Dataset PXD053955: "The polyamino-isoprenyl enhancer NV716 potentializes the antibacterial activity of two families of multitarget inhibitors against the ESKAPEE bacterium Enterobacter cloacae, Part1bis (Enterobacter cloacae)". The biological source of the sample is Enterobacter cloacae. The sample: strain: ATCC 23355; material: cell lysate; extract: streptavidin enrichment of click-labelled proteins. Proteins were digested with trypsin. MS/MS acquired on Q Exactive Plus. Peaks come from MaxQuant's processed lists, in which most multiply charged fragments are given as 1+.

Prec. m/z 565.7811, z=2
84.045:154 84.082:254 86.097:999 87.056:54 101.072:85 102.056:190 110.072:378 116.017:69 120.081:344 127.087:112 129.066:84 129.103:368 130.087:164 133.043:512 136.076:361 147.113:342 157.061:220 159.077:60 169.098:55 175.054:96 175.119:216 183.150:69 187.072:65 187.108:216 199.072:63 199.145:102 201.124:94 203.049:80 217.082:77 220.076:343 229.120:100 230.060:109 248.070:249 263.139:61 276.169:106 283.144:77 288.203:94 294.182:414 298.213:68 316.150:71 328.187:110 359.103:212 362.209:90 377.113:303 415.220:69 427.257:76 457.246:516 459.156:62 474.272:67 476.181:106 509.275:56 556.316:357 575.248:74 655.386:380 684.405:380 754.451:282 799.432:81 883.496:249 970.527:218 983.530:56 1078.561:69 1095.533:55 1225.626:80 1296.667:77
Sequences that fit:
1. C[Carbamidomethyl]SEVVVYFK, 99%
Modified residues: carbamidomethylation on C1
Elemental formula: C52H79N11O15S
Precursor mass error: -0.1 ppm
Intensity explained: 66%
Bonds covered: 8 of 8
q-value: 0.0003
Identified fragments: y3 at 457.246; a1 at 133.043; y2 at 294.182; y5 at 655.386; y1-H2O at 129.103; immonium Y at 136.076; y4 at 556.316; immonium F at 120.081; a2 at 220.076; y1 at 147.113; b3 at 377.113; y6 at 754.451; immonium K-NH3 at 84.082; y7 at 883.496; b2 at 248.070; y8 at 970.527; b3-H2O at 359.103; immonium E at 102.056; y1-NH3 at 130.087; immonium E-H2O at 84.045; internal-EVV at 328.187; b2-H2O at 230.060; b4 at 476.181; y2-H2O at 276.169; internal-VV at 199.145; internal-EV at 229.120; internal-EV-CO at 201.124; internal-VVY at 362.209; internal-SE at 217.082; internal-EVVV at 427.257; b5 at 575.248; internal-SEV at 316.150; internal-SEVV at 415.220; internal-VVV at 298.213; internal-SE-H2O at 199.072; internal-VY at 263.139; internal-VVYF at 509.275